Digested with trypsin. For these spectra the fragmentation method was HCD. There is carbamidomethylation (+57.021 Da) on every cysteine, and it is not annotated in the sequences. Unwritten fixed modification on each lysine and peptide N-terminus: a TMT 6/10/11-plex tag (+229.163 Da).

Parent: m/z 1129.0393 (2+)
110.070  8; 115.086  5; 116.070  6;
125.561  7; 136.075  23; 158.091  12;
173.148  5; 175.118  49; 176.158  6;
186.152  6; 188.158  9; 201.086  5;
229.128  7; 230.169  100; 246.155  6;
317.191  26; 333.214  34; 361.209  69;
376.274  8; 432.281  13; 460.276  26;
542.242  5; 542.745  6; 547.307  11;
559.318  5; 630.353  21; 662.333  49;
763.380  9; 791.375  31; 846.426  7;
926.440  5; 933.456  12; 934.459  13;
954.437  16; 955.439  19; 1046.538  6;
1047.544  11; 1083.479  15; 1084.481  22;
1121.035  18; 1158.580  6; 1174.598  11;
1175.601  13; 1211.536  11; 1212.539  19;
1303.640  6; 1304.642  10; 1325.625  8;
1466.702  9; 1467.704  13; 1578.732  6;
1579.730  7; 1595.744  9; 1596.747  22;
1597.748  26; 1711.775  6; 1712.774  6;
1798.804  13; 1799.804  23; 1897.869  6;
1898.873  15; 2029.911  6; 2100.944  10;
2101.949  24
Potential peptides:
1. MVSDEYEQLSSEALEAAR [99%]
Mods: only the fixed ones
Calculated mass: 2256.0783 Da
Mass error: -6.3 ppm
Explained intensity: 67%
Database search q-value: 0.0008
Order not fixed by the main ion series: S11-E12, L14-E15
Annotation:
110.070  8 "?"; 115.086  5 "?"; 116.070  6 "?";
125.561  7 "?"; 136.075  23 "imm(Y)"; 158.091  12 "y1-NH3";
173.148  5 "?"; 175.118  49 "y1"; 176.158  6 "?";
186.152  6 "?"; 188.158  9 "?"; 201.086  5 "internal EA";
229.128  7 "y2-NH3"; 230.169  100 "cleaved tag"; 246.155  6 "y2";
317.191  26 "y3"; 333.214  34 "a1"; 361.209  69 "b1";
376.274  8 "?"; 432.281  13 "a2"; 460.276  26 "b2";
542.242  5 "?"; 542.745  6 "?"; 547.307  11 "b3";
559.318  5 "y5"; 630.353  21 "y6"; 662.333  49 "b4";
763.380  9 "a5"; 791.375  31 "b5"; 846.426  7 "y8";
926.440  5 "a6"; 933.456  12 "y9"; 934.459  13 "y9 iso1";
954.437  16 "b6"; 955.439  19 "b6 iso1"; 1046.538  6 "y10";
1047.544  11 "?"; 1083.479  15 "b7"; 1084.481  22 "?";
1121.035  18 "?"; 1158.580  6 "?"; 1174.598  11 "y11";
1175.601  13 "y11 iso1"; 1211.536  11 "b8"; 1212.539  19 "?";
1303.640  6 "y12"; 1304.642  10 "y12 iso1"; 1325.625  8 "?";
1466.702  9 "y13"; 1467.704  13 "y13 iso1"; 1578.732  6 "?";
1579.730  7 "?"; 1595.744  9 "y14"; 1596.747  22 "?";
1597.748  26 "?"; 1711.775  6 "?"; 1712.774  6 "?";
1798.804  13 "?"; 1799.804  23 "?"; 1897.869  6 "?";
1898.873  15 "?"; 2029.911  6 "?"; 2100.944  10 "?";
2101.949  24 "?"